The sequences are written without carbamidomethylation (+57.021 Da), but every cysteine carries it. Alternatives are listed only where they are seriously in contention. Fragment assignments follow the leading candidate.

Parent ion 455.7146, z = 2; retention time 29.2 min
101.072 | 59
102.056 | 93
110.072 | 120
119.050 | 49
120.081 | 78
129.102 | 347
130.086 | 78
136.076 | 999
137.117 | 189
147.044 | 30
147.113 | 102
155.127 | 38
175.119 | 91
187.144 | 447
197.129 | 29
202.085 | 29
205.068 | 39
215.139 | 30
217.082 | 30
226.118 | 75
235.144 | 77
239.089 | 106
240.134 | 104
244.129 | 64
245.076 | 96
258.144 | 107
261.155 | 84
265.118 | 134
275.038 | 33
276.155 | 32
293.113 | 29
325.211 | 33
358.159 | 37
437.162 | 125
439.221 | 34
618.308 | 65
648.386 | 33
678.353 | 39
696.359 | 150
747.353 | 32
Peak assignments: 136.076 is Y immonium | 129.102 is y1-H2O | 265.118 is a2 | 147.113 is y1 | 102.056 is E immonium | 261.155 is y2 | 130.086 is y1-NH3 | 618.308 is y5 | 244.129 is y2-NH3 | 358.159 is int DEI | 747.353 is y6 | 293.113 is b2
Candidates:
  YEDEINK [likely]
Observed mass: 909.415 Da

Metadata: Organism(s): Homo sapiens. Experimental condition: material: breast tumour tissue (FFPE) spiked with super-SILAC mix. Acquired with HCD fragmentation.